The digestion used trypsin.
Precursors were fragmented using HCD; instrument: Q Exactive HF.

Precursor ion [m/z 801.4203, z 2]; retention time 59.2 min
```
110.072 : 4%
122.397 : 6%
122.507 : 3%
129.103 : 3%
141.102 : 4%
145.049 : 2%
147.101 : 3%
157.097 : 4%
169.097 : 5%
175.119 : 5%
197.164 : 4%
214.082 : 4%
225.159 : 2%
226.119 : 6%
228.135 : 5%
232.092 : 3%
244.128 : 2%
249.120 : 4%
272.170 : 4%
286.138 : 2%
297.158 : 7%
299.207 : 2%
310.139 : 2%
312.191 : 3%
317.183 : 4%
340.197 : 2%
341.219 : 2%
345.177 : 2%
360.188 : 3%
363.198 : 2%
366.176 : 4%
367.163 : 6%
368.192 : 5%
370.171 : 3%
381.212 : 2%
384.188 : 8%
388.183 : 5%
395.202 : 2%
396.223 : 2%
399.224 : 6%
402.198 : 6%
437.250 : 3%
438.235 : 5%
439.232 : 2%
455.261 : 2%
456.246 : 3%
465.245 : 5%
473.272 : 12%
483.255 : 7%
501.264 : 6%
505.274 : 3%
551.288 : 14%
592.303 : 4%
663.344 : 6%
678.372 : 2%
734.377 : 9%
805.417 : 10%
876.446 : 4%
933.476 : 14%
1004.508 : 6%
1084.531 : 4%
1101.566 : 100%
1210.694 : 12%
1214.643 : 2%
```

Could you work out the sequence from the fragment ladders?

The precursor m/z of 801.4203 at charge 2+ translates to a neutral mass of 1600.826 Da.

From the C-terminus, the y series, with water plus one proton (19.018) as its origin:
y1 175.119: +156.101 = R
y3 363.198: +188.079 = maybe G + M, or S + T; order not shown
y5 505.274: +142.076 = possibly A + A
y6 592.303: +87.029 = S
y7 663.344: +71.041 = A
y8 734.377: +71.033 = A
y9 805.417: +71.040 = A
y10 876.446: +71.029 = A
y11 933.476: +57.030 = G
y12 1004.508: +71.032 = A
y13 1101.566: +97.058 = P
y14 1214.643: +113.077 = L/I
Subtracting the last y ion from MH+: 387.19 = residues left unassigned

We read the b series from the N-terminus, starting from a proton (1.007):
b(n) 157.097: +156.090 = maybe R, or G + V; order not shown
b(n) 244.128: +87.031 = S
b(n) 388.183: +144.055 = maybe G + S; order not shown
b(n) 501.264: +113.081 = L/I

These steps get as far as [156.090 Da]S[144.055 Da]LPAGAAAAS[142.076 Da][188.079 Da]R, leaving the gaps open. L is written for L/I.

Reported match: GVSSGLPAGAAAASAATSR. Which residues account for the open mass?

156.090 Da is GV, whose residues add up to 156.090.
144.055 Da is SG, whose residues add up to 144.053.
142.076 Da is AA, whose residues add up to 142.074.
188.079 Da is TS, whose residues add up to 188.080.
Its calculated mass is 1600.817 Da, and the precursor gives 1600.826.

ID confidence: almost certain
Assigned peaks:
1101.566 → y13
933.476 → y11
551.288 → y13++
473.272 → a6
805.417 → y9
734.377 → y8
297.158 → int. PAGA
483.255 → b6-H2O
1004.508 → y12
663.344 → y7
501.264 → b6
226.119 → b3-H2O
169.097 → int. PA
368.192 → int. PAGAA
175.119 → y1
388.183 → b5
214.082 → int. SSG-H2O
876.446 → y10
1084.531 → y13-NH3
157.097 → b2
141.102 → int. PA-CO
592.303 → y6
129.103 → a2
232.092 → int. SSG
505.274 → y5
370.171 → b5-H2O
360.188 → a5
244.128 → b3
363.198 → y3
439.232 → int. PAGAAA
345.177 → int. SSGL
1214.643 → y14